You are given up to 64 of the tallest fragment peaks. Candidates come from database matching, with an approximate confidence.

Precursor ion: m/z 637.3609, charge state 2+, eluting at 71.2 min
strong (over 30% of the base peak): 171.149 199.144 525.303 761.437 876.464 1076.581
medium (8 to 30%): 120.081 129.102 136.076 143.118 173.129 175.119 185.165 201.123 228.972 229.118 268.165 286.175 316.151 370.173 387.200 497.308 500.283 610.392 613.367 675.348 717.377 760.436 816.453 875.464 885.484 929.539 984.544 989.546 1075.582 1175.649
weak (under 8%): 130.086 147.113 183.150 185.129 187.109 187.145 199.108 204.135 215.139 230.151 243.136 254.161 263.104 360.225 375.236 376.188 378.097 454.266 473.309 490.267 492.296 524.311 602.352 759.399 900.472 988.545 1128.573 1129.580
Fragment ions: 120.081: Imm-F; 171.149: a2; 199.144: b2; 268.165: b3-H2O; 286.175: b3; 316.151: internal SID; 370.173: y3-NH3; 376.188: internal IDF; 387.200: y3; 500.283: y4; 613.367: y5; 760.436: y6; 875.464: y7; 988.545: y8; 1075.582: y9
Interpretation: VVSIDFLLPRD (secure, 99%)
Calculated mass: 1272.7078 Da
Precursor error: -0.4 ppm
Share of listed intensity explained: 33%
Bonds covered: 7 of 10
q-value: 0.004
Peptide ends: one end was not made by the enzyme
Stretches of unproven order: P9-D11

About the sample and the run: Conditions of this sample: organism: Metallosphaera javensis; material: whole cells; treatment: none (host monoculture). Proteins were proteolysed with trypsin. Fragment spectra were generated by HCD and measured on Orbitrap Exploris 480.